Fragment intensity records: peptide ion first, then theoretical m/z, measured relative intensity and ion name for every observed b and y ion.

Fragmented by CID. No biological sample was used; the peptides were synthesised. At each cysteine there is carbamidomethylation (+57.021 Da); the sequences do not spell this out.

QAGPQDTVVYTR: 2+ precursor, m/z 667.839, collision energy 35
200.103: 0.030 "b2"
257.124: 0.020 "b3"
276.167: 0.190 "y2"
354.177: 0.070 "b4"
369.711: 0.020 "y6^2"
427.224: 0.020 "y7^2"
439.230: 1.000 "y3"
482.236: 0.040 "b5"
491.254: 0.020 "y8^2"
538.298: 0.700 "y4"
539.780: 0.360 "y9^2"
568.291: 0.440 "y10^2"
597.263: 0.100 "b6"
603.809: 0.070 "y11^2"
637.367: 0.310 "y5"
698.310: 0.020 "b7"
738.414: 0.350 "y6"
797.379: 0.040 "b8"
853.441: 0.400 "y7"
896.447: 0.070 "b9"
981.500: 0.040 "y8"
1059.510: 0.040 "b10"
1078.553: 0.110 "y9"
1135.574: 0.270 "y10"
1160.558: 0.030 "b11"
1206.611: 0.010 "y11"

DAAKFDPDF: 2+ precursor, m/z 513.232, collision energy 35
166.086: 0.580 "y1"
187.071: 0.140 "b2"
258.108: 0.070 "b3"
267.140: 0.020 "b5^2"
281.113: 0.050 "y2"
324.653: 0.010 "b6^2"
373.179: 0.030 "b7^2"
378.166: 0.360 "y3"
384.682: 0.040 "y6^2"
386.203: 0.080 "b4"
430.693: 0.280 "b8^2"
455.719: 0.070 "y8^2"
493.193: 0.200 "y4"
533.272: 0.060 "b5"
640.261: 0.140 "y5"
648.299: 1.000 "b6"
745.352: 0.080 "b7"
768.356: 0.170 "y6"
839.393: 0.380 "y7"
860.378: 0.940 "b8"

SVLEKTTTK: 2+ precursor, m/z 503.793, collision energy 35
147.113: 0.010 "y1"
187.108: 0.140 "b2"
248.160: 0.020 "y2"
300.192: 0.060 "b3"
349.208: 0.040 "y3"
410.742: 1.000 "y7^2"
429.234: 0.040 "b4"
430.740: 0.020 "b8^2"
450.256: 0.130 "y4"
460.277: 0.090 "y8^2"
557.329: 0.010 "b5"
578.351: 0.180 "y5"
658.377: 0.030 "b6"
707.393: 0.290 "y6"
759.425: 0.020 "b7"
820.477: 0.520 "y7"
860.472: 0.050 "b8"

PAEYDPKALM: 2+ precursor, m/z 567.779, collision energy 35
169.097: 0.040 "b2"
263.142: 0.050 "y2"
298.140: 0.160 "b3"
401.193: 0.020 "b7^2"
419.212: 0.010 "y7^2"
436.711: 0.050 "b8^2"
461.203: 0.120 "b4"
462.274: 0.040 "y4"
493.253: 0.220 "b9^2"
519.252: 0.010 "y9^2"
559.327: 1.000 "y5"
576.230: 0.560 "b5"
673.283: 0.010 "b6"
674.354: 0.090 "y6"
801.378: 0.080 "b7"
837.417: 0.160 "y7"
872.415: 0.080 "b8"
966.460: 0.210 "y8"
985.499: 0.120 "b9"
1037.497: 0.070 "y9"

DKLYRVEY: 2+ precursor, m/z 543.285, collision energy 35
182.081: 0.100 "y1"
244.129: 0.190 "b2"
260.642: 0.030 "b4^2"
311.124: 0.030 "y2"
338.692: 0.200 "b5^2"
357.213: 0.240 "b3"
388.227: 0.030 "b6^2"
410.192: 0.030 "y3"
421.724: 0.020 "y6^2"
452.748: 0.530 "b7^2"
485.771: 0.800 "y7^2"
520.277: 0.110 "b4"
566.293: 0.180 "y4"
676.378: 0.080 "b5"
729.357: 0.900 "y5"
775.446: 0.120 "b6"
842.441: 1.000 "y6"
904.489: 0.140 "b7"

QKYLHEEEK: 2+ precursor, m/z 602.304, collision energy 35
276.155: 0.714 "y2"
400.208: 0.143 "b6^2"
405.198: 0.286 "y3"
420.224: 0.071 "b3"
464.730: 1.000 "b7^2"
474.227: 0.143 "y7^2"
529.251: 0.214 "b8^2"
538.275: 0.357 "y8^2"
670.367: 0.500 "b5"
671.299: 0.071 "y5"
784.384: 0.143 "y6"
799.410: 0.143 "b6"
928.452: 0.428 "b7"
1057.495: 0.071 "b8"

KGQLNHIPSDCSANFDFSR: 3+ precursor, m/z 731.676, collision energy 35
262.151: 0.020 "y2"
339.688: 0.040 "b6^2"
396.230: 0.040 "b7^2"
409.219: 0.080 "y3"
472.217: 0.010 "y8^2"
488.272: 0.020 "b9^2"
524.246: 0.070 "y4"
541.309: 0.010 "b5"
545.786: 0.080 "b10^2"
552.232: 0.020 "y9^2"
609.746: 0.010 "y10^2"
625.801: 0.040 "b11^2"
653.262: 0.020 "y11^2"
669.317: 0.050 "b12^2"
671.315: 0.070 "y5"
678.368: 0.150 "b6"
701.788: 1.000 "y12^2"
704.836: 0.080 "b13^2"
758.330: 0.070 "y13^2"
761.857: 0.050 "b14^2"
785.358: 0.110 "y6"
791.452: 0.510 "b7"
826.860: 0.040 "y14^2"
835.391: 0.050 "b15^2"
856.395: 0.080 "y7"
883.881: 0.020 "y15^2"
888.505: 0.010 "b8"
892.905: 0.030 "b16^2"
940.423: 0.010 "y16^2"
943.427: 0.090 "y8"
966.439: 0.020 "b17^2"
975.537: 0.030 "b9"
1004.453: 0.020 "y17^2"
1009.955: 0.030 "b18^2"
1032.963: 0.210 "y18^2"
1090.564: 0.020 "b10"
1103.458: 0.080 "y9"
1218.484: 0.030 "y10"
1305.516: 0.030 "y11"
1402.569: 0.110 "y12"

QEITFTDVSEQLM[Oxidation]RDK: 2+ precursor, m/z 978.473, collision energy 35
418.241: 0.067 "y3"
561.285: 0.133 "y9^2"
742.856: 0.133 "y12^2"
793.380: 0.400 "y13^2"
806.419: 0.333 "y6"
835.383: 0.200 "b7"
849.922: 0.667 "y14^2"
905.420: 0.333 "b15^2"
914.443: 0.733 "y15^2"
934.452: 0.200 "b8"
935.461: 0.333 "y7"
1022.494: 0.467 "y8"
1121.562: 1.000 "y9"
1236.589: 0.267 "y10"
1337.637: 0.333 "y11"
1484.705: 0.133 "y12"
1585.753: 0.133 "y13"

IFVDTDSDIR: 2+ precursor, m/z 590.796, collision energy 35
261.160: 0.370 "b2"
288.203: 0.130 "y2"
360.228: 0.090 "b3"
403.230: 0.020 "y3"
460.720: 0.040 "y8^2"
475.255: 0.070 "b4"
490.262: 0.050 "y4"
534.254: 0.070 "y9^2"
576.303: 0.040 "b5"
605.289: 0.090 "y5"
691.330: 0.040 "b6"
706.337: 0.130 "y6"
821.364: 0.440 "y7"
893.389: 0.120 "b8"
920.432: 1.000 "y8"
1006.473: 0.020 "b9"
1067.500: 0.040 "y9"